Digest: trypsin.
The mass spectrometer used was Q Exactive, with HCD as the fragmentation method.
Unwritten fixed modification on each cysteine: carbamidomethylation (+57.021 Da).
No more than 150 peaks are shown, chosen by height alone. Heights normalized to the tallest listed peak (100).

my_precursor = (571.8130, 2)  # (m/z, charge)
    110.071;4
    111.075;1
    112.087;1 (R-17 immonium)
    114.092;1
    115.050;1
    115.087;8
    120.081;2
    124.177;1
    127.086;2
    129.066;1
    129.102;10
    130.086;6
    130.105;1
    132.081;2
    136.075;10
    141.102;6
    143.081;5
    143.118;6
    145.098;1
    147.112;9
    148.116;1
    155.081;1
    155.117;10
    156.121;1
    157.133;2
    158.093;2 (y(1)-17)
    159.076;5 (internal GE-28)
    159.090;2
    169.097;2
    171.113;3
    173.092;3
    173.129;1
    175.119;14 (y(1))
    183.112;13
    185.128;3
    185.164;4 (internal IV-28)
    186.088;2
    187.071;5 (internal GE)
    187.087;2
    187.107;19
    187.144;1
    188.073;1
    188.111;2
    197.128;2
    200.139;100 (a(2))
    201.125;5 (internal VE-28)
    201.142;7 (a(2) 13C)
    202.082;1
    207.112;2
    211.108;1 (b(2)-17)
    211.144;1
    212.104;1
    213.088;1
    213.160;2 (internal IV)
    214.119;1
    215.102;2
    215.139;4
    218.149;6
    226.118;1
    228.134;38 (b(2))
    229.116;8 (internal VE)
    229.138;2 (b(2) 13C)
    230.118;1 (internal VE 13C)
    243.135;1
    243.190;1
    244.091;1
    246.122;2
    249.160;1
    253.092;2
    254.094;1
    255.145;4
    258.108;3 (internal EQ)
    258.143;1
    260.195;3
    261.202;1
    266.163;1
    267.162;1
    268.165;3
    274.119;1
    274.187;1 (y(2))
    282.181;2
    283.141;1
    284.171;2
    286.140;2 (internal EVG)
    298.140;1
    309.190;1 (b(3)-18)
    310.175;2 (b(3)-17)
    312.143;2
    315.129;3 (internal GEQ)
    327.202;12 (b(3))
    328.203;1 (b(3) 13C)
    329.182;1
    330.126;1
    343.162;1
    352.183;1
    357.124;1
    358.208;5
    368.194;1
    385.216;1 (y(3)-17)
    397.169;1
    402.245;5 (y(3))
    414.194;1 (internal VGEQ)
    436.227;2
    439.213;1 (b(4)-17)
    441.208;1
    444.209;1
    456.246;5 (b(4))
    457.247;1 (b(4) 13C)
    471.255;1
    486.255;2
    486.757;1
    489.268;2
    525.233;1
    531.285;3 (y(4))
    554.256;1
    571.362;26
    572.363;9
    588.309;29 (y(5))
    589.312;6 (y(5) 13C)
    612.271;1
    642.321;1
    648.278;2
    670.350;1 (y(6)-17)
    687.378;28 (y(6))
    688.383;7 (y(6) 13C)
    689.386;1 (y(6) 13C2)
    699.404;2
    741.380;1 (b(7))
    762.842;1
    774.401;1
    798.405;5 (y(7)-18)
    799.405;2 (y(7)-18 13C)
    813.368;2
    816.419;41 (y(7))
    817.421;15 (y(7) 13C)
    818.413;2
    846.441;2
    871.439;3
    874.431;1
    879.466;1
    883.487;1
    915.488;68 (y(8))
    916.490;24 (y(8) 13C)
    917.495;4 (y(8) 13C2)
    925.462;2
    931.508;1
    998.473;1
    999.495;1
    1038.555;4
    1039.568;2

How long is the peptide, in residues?
10 residues long.

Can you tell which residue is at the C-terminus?
R, that is, arginine.

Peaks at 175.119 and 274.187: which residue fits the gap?
Here the gap is 99.068, a match for valine (V) with its residue mass of 99.068.

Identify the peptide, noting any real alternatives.
NIVEVGEQVR, confident, 99%

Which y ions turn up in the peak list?
y1, y2, y3, y4, y5, y6, y7 and y8.

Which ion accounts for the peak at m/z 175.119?
The peak at m/z 175.119 belongs to y(1), i.e. the last residue (R), charge 1+.